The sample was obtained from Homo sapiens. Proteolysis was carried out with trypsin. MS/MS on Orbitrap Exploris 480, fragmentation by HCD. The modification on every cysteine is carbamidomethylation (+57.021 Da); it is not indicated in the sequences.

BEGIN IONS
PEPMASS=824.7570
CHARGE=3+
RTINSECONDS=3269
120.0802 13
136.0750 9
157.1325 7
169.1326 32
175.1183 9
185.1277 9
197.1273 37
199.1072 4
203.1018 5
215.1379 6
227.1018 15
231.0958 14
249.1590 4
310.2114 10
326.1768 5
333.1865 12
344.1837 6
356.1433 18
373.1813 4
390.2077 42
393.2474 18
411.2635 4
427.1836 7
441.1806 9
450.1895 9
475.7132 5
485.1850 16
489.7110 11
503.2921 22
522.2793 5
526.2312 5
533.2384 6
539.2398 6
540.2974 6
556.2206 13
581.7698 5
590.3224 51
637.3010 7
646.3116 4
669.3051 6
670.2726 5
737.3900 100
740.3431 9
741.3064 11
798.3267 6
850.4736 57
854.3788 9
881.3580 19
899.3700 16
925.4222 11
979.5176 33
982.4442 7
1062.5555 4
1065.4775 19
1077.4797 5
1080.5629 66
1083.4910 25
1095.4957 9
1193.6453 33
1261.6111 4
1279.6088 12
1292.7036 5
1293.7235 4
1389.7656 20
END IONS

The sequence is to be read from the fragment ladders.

The neutral mass calculated from the precursor m/z 824.7570 and charge 3+ is 2471.249 Da.

Beginning at water plus a proton (19.018), read the y ions from the C-terminus:
y1 175.1183: +156.1005 = R
y3 333.1865: +158.0682 = tentatively A + S, or G + T, order unknown
y4 390.2077: +57.0212 = G
y5 503.2921: +113.0844 = L/I
y6 590.3224: +87.0303 = S
y7 737.3900: +147.0676 = F
y8 850.4736: +113.0836 = L/I
y9 979.5176: +129.0440 = E
y10 1080.5629: +101.0453 = T
y11 1193.6453: +113.0824 = L/I
y12 1292.7036: +99.0583 = V
y13 1389.7656: +97.0620 = P
From the final y ion to the full peptide (MH+): 1082.49 = residues not identified by this step

b ladder, starting at 1.007 for a proton, read from the N-terminus:
b2 185.1277: +184.1204 = tentatively A + L/I, order unknown
b ion 669.3051: +484.1774 = residues not identified by this step
b ion 740.3431: +71.0380 = A
b ion 854.3788: +114.0357 = perhaps N, or G + G
b ion 925.4222: +71.0434 = A
b ion 982.4442: +57.0220 = G
b ion 1083.4910: +101.0468 = T
b ion 1279.6088: +196.1178 = tentatively P + V, order unknown

Result: {184.1204}{484.1774}A{114.0357}AGTPVLTELFSLG{158.0682}R, incomplete where a mass is shown. Mass does not tell L from I, so L stands for either.

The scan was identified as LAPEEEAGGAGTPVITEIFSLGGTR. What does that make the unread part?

Gap 184.1204 -> LA (184.121)
Gap 484.1774 -> PEEE (484.181)
Gap 114.0357 -> GG (114.043)
Gap 158.0682 -> GT (158.069)
The whole peptide comes to 2471.254 Da, against 2471.249 measured.

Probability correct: 0.99
Interpreted peaks:
mz,ion
737.3900,y7
1080.5629,y10
850.4736,y8
590.3224,y6
390.2077,y4
197.1273,PV internal
1193.6453,y11
979.5176,y9
169.1326,PV-CO internal
1083.4910,b12
503.2921,y5
1389.7656,y13
1065.4775,b12-H2O
356.1433,PEE internal
485.1850,PEEE internal
227.1018,PE internal
231.0958,TE internal
556.2206,PEEEA internal
120.0802,F immonium
333.1865,y3
1279.6088,b14
925.4222,b10
310.2114,PVI internal
175.1183,y1
740.3431,b7
854.3788,b9
185.1277,b2
982.4442,b11
427.1836,APEE internal
157.1325,a2
215.1379,IT internal
540.2974,PVITE internal
669.3051,b6
1292.7036,y12
203.1018,TE-CO internal
199.1072,TP internal
1062.5555,y10-H2O
373.1813,y4-NH3
1261.6111,b14-H2O